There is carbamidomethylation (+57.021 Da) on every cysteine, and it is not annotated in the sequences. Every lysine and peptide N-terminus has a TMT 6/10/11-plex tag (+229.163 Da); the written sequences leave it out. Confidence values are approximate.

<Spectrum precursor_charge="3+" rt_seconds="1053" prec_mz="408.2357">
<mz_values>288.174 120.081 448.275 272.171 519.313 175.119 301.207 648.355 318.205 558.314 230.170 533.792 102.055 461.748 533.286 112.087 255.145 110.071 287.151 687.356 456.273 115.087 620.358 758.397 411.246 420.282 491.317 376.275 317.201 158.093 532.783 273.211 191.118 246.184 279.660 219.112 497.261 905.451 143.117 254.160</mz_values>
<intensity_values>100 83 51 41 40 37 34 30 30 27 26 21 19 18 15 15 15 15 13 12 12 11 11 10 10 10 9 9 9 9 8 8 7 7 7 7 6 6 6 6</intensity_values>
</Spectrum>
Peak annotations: y1 +R = 175.119 | y2 +P = 272.171 | y4 2+ +FR = 288.174 | y7 2+ +FAE = 461.748 | b1 +A = 301.207 | b2 +F = 448.275 | b3 +A = 519.313 | b4 +E = 648.355 | y1-NH3 = 158.093 | y2-H2O = 254.160 | y2-NH3 = 255.145 | y3-NH3 = 411.246 | y4-NH3 = 558.314 | y4-NH3 2+ = 279.660 | y5-NH3 = 687.356 | y6-NH3 = 758.397 | a1 = 273.211 | a2 = 420.282 | a3 = 491.317 | a4 = 620.358 | int. FA-CO = 191.118 | int. FA = 219.112 | imm(E) = 102.055 | imm(R-NH3) = 112.087 | imm(F) = 120.081 | cleaved tag = 230.170
Matches:
- AFAEFRPR, 0.99
Modifications: only the fixed ones
Formula: C54[13C]4H88N15[15N]O13
Mass error: +2.6 ppm
Explained intensity: 79%
Cleavages seen: 6 of 7
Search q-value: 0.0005
Protein: Insulin receptor substrate 4 (IRS4, A0A8V0YL35)
Location: 364-371
Species: Gallus gallus
Precursor neutral mass: 1221.685 Da
Residues the ladder does not order: F5-R6

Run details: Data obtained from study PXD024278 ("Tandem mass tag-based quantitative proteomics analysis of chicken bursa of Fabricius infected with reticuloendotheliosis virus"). Organism: Gallus gallus. Experimental condition: strain: specific-pathogen-free chicken; material: bursa of Fabricius; fraction: 8. Digestion: trypsin. The instrument was Q Exactive Plus, and the fragmentation method was HCD.